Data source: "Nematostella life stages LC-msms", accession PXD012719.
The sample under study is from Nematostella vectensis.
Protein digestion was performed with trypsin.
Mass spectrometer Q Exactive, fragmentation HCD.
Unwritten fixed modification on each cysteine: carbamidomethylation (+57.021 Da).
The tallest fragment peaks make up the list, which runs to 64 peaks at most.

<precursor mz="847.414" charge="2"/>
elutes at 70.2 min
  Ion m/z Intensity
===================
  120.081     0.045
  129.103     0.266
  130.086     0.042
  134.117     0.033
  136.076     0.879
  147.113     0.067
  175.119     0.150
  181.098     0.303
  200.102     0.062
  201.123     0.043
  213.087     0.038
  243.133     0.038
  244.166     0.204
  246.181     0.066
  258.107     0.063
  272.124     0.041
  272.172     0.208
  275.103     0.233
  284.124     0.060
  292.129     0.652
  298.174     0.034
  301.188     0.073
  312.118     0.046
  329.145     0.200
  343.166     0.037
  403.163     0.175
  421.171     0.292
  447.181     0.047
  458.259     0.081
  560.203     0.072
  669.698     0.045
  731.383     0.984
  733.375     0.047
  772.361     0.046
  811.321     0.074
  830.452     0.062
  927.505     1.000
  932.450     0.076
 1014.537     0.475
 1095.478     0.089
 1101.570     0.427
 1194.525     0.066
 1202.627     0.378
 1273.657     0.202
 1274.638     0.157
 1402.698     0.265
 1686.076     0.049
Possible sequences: {"YQEATSSPVPGSFAPR": "firm, 99%"}
Formula: C75H112N20O25; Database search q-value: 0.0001; Measured neutral mass: 1692.813 Da
Identified fragments: y1 = 175.119 | y2 = 272.172 | y7 = 731.383 | y8 = 830.452 | y9 = 927.505 | y10 = 1014.537 | y11 = 1101.570 | y12 = 1202.627 | y13 = 1273.657 | y14 = 1402.698 | b2 = 292.129 | b3 = 421.171 | b2-NH3 = 275.103 | b3-H2O = 403.163 | int QE = 258.107 | int SSP = 272.124 | int QEA = 329.145 | imm(F) = 120.081 | imm(Y) = 136.076